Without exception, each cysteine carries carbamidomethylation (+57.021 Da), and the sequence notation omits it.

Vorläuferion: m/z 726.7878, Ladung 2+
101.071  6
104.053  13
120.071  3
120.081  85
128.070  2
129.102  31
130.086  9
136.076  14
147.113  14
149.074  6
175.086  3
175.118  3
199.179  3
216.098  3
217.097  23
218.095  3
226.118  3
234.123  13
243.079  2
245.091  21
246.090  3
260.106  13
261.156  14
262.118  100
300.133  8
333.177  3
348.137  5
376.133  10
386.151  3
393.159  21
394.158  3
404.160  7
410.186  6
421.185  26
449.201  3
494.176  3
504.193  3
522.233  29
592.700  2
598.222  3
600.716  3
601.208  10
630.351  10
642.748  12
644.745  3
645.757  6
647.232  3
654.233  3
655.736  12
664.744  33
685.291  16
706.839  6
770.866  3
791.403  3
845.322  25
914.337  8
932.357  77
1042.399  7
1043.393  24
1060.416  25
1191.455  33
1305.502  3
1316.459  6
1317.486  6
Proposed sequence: FNMQSCYTCNK, 99%
Modifications: only the fixed ones | Molecular formula: C59H89N17O20S3 | Monoisotopic mass: 1451.5632 Da | Matched intensity: 76% | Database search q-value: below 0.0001 | Species: Nasonia vitripennis
Peak identities: {"101.071": "immonium Q", "104.053": "immonium M", "120.081": "immonium F", "129.102": "y1-H2O", "130.086": "y1-NH3", "136.076": "immonium Y", "147.113": "y1", "216.098": "int(QS)", "218.095": "int(NM-CO)", "234.123": "a2", "245.091": "b2-NH3", "246.090": "int(NM)", "260.106": "int(MQ)", "261.156": "y2", "262.118": "b2", "376.133": "b3-NH3", "393.159": "b3", "404.160": "y3-NH3", "421.185": "y3", "504.193": "b4-NH3", "522.233": "y4", "644.745": "y10-NH3²⁺", "685.291": "y5", "845.322": "y6", "932.357": "y7", "1042.399": "y8-H2O", "1043.393": "y8-NH3", "1060.416": "y8", "1191.455": "y9", "1305.502": "y10"}

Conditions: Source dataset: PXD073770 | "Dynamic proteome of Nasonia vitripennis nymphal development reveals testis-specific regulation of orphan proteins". The sample was obtained from Nasonia vitripennis. The protease used was trypsin. Acquisition instrument: Q Exactive HF.